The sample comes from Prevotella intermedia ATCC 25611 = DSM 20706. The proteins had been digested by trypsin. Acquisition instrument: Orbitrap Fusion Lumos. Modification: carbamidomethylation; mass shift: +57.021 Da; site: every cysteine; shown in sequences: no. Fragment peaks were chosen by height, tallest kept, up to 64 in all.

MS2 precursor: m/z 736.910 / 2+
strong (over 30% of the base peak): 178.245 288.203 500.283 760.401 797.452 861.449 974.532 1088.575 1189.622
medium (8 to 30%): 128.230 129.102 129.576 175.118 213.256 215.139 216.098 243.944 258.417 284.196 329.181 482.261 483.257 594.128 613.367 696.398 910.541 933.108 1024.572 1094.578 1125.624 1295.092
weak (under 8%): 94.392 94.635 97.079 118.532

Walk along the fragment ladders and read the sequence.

The 2+ precursor ion, m/z 736.910, has neutral mass 1471.805 Da.

y series, reading in from the C-terminus, initial value water plus a proton (19.018):
y1 175.118: +156.100 = R
y2 288.203: +113.085 = L/I
y4 500.283: +212.080 = a mass that would fit D + P
y5 613.367: +113.084 = L/I
y6 760.401: +147.034 = M(+15.99)
y7 861.449: +101.048 = T
y8 974.532: +113.083 = L/I
y9 1088.575: +114.043 = N
y10 1189.622: +101.047 = T
Between the last y ion and the whole peptide (MH+): 283.19 = a stretch that the mass alone does not identify

Partial sequence: <283.19>TNLTM[Oxidation]L<212.080>LR. I and L are not distinguished.

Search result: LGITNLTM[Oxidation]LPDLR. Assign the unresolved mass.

Gap 283.19 -> LGI (283.190)
Gap 212.080 -> PD (212.080)
Peptide mass: 1471.807 Da (calculated).

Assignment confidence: confident
What each peak is:
- 861.449: y7
- 288.203: y2
- 797.452: y7-64
- 1189.622: y10
- 1088.575: y9
- 500.283: y4
- 974.532: y8
- 760.401: y6
- 613.367: y5
- 1125.624: y10-64
- 482.261: b5-17
- 284.196: b3
- 175.118: y1
- 1024.572: y9-64
- 329.181: int. ITN
- 483.257: y4-17
- 696.398: b7-17
- 216.098: int. TN
- 215.139: int. IT